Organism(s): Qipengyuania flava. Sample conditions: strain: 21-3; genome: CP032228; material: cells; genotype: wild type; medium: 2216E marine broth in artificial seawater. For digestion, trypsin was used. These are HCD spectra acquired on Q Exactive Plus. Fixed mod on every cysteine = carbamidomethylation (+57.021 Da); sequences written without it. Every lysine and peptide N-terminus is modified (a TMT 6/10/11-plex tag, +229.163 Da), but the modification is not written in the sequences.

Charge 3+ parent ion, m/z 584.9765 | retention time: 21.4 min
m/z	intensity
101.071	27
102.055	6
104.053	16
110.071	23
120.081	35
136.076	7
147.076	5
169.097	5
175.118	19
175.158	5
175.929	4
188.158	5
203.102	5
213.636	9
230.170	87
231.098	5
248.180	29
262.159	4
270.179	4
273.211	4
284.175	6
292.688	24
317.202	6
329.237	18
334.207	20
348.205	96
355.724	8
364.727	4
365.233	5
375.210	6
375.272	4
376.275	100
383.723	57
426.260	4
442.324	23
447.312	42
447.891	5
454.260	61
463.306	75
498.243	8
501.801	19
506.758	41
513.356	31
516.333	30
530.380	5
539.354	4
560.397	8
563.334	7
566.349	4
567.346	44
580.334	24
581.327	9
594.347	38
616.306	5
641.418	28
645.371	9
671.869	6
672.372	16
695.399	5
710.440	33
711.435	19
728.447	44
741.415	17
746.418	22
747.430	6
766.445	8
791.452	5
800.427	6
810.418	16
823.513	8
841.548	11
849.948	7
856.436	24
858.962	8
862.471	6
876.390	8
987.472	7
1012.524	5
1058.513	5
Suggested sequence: SHLQAMDFMSK, probability 99%
Modified residues: only the fixed ones; Chemical formula: C71[13C]8H127N17[15N]2O21S2; Calculated mass: 1751.9104 Da; Matched intensity: 55%; Bond coverage: 10 of 10; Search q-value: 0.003; From protein: NADH-quinone oxidoreductase subunit D (nuoD, A0A222EU92); Taxon: Qipengyuania flava; Observed mass: 1751.908 Da
Explained peaks:
y1: 376.275
y2: 463.306
y3: 594.347
y4: 741.415
y5: 856.436
y6: 987.472
y7: 1058.513
b1: 317.202
b2: 454.260
b3: 567.346
b3^2: 284.175
b4: 695.399
b4^2: 348.205
b5: 766.445
b5^2: 383.723
b7: 1012.524
b7^2: 506.758
b5-NH3^2: 375.210
b7-NH3^2: 498.243
a2: 426.260
a3: 539.354
Imm-Q: 101.071
Imm-M: 104.053
Imm-H: 110.071
Imm-F: 120.081
intact tag: 230.170